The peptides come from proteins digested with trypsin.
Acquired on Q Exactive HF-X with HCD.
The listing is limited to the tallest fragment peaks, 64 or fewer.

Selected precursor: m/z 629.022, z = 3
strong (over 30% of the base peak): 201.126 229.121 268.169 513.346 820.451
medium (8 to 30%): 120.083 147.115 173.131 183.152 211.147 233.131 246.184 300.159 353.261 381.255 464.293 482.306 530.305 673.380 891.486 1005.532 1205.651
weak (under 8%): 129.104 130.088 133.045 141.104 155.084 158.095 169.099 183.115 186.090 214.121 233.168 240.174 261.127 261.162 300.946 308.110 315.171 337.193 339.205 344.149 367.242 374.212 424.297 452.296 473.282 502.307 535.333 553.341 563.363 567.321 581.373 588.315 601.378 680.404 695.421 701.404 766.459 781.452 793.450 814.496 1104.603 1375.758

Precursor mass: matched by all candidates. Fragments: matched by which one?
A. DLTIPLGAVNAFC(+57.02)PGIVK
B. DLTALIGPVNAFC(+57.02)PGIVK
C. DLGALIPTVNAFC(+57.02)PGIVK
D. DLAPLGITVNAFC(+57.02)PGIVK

Chosen: D (DLAPLGITVNAFC(+57.02)PGIVK). Matched b and y ions by option: 12 for A, 11 for B, 13 for C and 17 for D.

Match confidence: 99%
Explained peaks:
120.083 → immonium F
129.104 → y1-H2O
130.088 → y1-NH3
133.045 → immonium C(cam)
141.104 → int. AP-CO
147.115 → y1
155.084 → int. PG
158.095 → int. NA-CO
169.099 → int. AP
183.152 → int. PL-CO
186.090 → int. NA
201.126 → a2
211.147 → int. PL
214.121 → int. VN
229.121 → b2
246.184 → y2
268.169 → int. PLG
300.159 → b3
308.110 → int. FC(+57.02)
315.171 → int. TVN
337.193 → y6++
339.205 → int. APLG
367.242 → int. PGIV
381.255 → int. PLGI
482.306 → int. PLGIT
513.346 → y5
567.321 → b6
581.373 → int. PLGITV
673.380 → y6
680.404 → b7
781.452 → b8
793.450 → y15++
820.451 → y7
891.486 → y8
1005.532 → y9
1104.603 → y10
1205.651 → y11
1375.758 → y13